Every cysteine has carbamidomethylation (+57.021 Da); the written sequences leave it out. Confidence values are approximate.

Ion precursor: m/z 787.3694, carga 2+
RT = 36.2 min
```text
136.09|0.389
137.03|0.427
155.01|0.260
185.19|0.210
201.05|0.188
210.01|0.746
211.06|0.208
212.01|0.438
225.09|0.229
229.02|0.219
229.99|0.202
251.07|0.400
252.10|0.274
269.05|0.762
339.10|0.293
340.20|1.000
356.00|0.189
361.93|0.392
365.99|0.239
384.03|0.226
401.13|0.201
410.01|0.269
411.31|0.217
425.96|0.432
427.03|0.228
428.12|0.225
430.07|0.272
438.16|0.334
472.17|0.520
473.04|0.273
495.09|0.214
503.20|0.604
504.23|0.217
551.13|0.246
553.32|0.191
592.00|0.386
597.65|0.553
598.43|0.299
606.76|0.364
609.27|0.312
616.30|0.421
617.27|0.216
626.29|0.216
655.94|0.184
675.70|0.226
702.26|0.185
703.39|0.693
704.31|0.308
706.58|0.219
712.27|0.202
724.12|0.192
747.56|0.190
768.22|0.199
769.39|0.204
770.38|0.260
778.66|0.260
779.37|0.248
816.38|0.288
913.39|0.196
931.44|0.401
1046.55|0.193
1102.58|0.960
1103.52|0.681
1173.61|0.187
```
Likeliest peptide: GDNNAGNDISLYANK(+8)
Estimated confidence: 99%
Modifications: a heavy SILAC label on K15; Monoisotopic mass: 1572.7260 Da; Error: -1.1 ppm; Intensity explained: 45%; Backbone bonds with an ion: 8 of 14; Protein: Signal peptidase complex catalytic subunit SEC11 (SEC11, P15367); Organism: Saccharomyces cerevisiae; Neutral mass: 1572.724 Da
Annotation:
m/z 136.09: immonium Y
m/z 137.03: y1-H2O
m/z 155.01: b2-H2O or y1
m/z 251.07: y2-H2O
m/z 269.05: y2 or b3-H2O
m/z 340.20: y3
m/z 384.03: b4-NH3
m/z 401.13: b4
m/z 472.17: b5
m/z 503.20: y4
m/z 504.23: y4 M+1
m/z 616.30: y5
m/z 617.27: y5 M+1
m/z 703.39: y6
m/z 704.31: y6 M+1
m/z 816.38: y7
m/z 913.39: y8-H2O
m/z 931.44: y8
m/z 1102.58: y10
m/z 1103.52: y10 M+1
m/z 1173.61: y11

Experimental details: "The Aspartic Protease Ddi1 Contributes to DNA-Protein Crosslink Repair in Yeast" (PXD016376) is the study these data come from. The sample was taken from Saccharomyces cerevisiae. The study asks whether the conserved aspartic protease Ddi1 helps repair DNA-protein crosslinks in budding yeast. Chromatin from yeast lacking WSS1 and DDI1, complemented with either wild-type DDI1 or the protease-dead ddi1-D220A and treated with hydroxyurea, was compared by SILAC proteomics. Sample conditions: material: chromatin fraction. The proteins underwent trypsin digestion. For these measurements the instrument was Orbitrap Fusion and fragmentation was done by HCD. The fragment scans are low resolution (about ±0.5 m/z).